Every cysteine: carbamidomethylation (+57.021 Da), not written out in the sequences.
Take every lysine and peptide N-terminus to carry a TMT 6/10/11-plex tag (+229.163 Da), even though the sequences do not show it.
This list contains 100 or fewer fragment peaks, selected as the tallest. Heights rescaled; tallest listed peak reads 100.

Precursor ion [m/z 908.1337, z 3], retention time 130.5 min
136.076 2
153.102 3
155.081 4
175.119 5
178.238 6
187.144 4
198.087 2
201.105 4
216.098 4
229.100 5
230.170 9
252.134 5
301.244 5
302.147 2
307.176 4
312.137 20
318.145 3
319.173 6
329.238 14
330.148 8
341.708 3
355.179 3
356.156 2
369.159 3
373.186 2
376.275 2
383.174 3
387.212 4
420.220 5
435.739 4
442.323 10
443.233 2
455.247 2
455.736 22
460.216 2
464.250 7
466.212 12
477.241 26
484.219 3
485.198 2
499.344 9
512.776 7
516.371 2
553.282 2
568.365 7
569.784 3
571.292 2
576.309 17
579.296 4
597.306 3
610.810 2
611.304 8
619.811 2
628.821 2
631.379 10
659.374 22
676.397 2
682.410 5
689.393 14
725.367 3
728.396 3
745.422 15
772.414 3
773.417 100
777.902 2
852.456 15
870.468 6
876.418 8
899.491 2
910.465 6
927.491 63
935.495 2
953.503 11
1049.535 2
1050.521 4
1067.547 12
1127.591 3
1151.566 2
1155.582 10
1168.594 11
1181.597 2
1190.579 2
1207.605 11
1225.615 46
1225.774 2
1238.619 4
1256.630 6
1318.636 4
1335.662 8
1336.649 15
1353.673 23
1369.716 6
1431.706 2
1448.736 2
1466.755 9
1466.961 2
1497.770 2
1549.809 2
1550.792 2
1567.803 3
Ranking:
* VLGCNPGPMTLQGTNTYLVGTGSR 99%
PTMs: only the fixed ones
Formula: C113[13C]4H193N32[15N]O37S2
Theoretical neutral mass: 2721.3781 Da
Precursor error: +0.4 ppm
Share of listed intensity explained: 79%
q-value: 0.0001
Taxon: Felis catus
Order taken from the database: P8-M9, G22-S23
Ions assigned:
ion	m/z
b5	773.42
b7	927.49
y12	1225.62
y5	477.24
y13	1353.67
b4	659.37
int(PMT-H2O)	312.14
y6	576.31
y13-NH3	1336.65
a5	745.42
y8	852.46
b1	329.24
y7	689.39
y10	1067.55
y11	1168.59
y12-H2O	1207.61
y9	953.50
b2	442.32
a4	631.38
b9	1155.58
y14	1466.76
b3	499.34
whole tag	230.17
int(PMT)	330.15
y13-H2O	1335.66
b10	1256.63
b11	1369.72
y3	319.17
b6	870.47
b7-NH3	910.47
int(PM)	229.10
y1	175.12
y4	420.22
a1	301.24
int(PGP)	252.13
int(PM-CO)	201.11
b10-H2O	1238.62
int(PG)	155.08
y10-NH3	1050.52
int(TN)	216.10
y15	1567.80
int(PGPM)	383.17
y14-NH3++	725.37
int(PGPMTL)	597.31
a9	1127.59
int(PGPMT)	484.22
b12	1497.77
y5-NH3	460.22
y11-NH3	1151.57
y9-H2O	935.50
a7	899.49
y3-NH3	302.15
int(PMTL)	443.23
imm Y	136.08
y15-NH3	1550.79
int(PMTLQ)	571.29
y10-H2O	1049.54
y14-H2O	1448.74
int(TN-H2O)	198.09

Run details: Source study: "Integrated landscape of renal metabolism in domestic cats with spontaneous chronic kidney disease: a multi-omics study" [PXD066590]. Species of origin: Felis catus. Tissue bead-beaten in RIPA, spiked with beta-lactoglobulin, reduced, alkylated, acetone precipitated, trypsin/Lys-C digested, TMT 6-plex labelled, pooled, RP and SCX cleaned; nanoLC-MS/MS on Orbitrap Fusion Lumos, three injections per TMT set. Sample conditions: material: kidney medulla. Proteolysis was carried out with trypsin. Run on Orbitrap Fusion Lumos.